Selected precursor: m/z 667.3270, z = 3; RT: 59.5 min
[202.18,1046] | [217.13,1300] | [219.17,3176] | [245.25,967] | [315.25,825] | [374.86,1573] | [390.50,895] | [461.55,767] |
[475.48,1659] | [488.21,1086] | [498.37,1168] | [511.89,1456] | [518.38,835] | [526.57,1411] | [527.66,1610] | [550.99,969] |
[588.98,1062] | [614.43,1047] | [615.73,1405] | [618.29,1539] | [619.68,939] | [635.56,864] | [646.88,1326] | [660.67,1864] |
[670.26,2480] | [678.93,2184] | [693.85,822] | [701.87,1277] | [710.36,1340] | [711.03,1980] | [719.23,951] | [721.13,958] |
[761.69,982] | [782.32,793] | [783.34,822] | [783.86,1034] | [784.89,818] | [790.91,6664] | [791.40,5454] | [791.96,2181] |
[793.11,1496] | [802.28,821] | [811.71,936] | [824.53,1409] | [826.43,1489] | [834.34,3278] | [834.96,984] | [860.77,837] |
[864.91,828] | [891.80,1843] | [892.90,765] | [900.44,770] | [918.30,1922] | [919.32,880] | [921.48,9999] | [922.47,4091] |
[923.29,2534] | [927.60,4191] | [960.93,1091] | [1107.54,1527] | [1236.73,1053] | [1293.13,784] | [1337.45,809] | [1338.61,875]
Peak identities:
- 219.17: b(2)
- 315.25: b(3)-H2O
- 461.55: y(8)++
- 588.98: b(11)++
- 618.29: y(11)++
- 710.36: y(6)
- 790.91: y(14)++
- 824.53: y(7)
- 834.34: y(15)++
- 891.80: y(16)++
- 921.48: y(8)
- 922.47: y(8) isotope
Leading candidate: FANSPFTEGKPNGFLSMR
Match confidence: 90%
Modified residues: none
Formula: C90H134N24O26S
Bonds covered: 7 of 17
Neutral mass: 1998.959 Da
Specificity: one end was not made by the enzyme
Order not fixed by the main ion series: F1-A2, P5-T7, E8-K10, G13-R18

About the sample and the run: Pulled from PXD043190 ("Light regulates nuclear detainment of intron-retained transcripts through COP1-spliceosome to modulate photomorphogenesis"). Sample species: Arabidopsis thaliana. Experimental condition: genotype: DCS5 overexpression (YFP tag); treatment: immunoprecipitation bait DCS5 (YFP tag). Digestion of the proteins employed trypsin. Measured on Orbitrap Fusion (HCD). Fragment masses are of low resolution, good to about 0.5 m/z.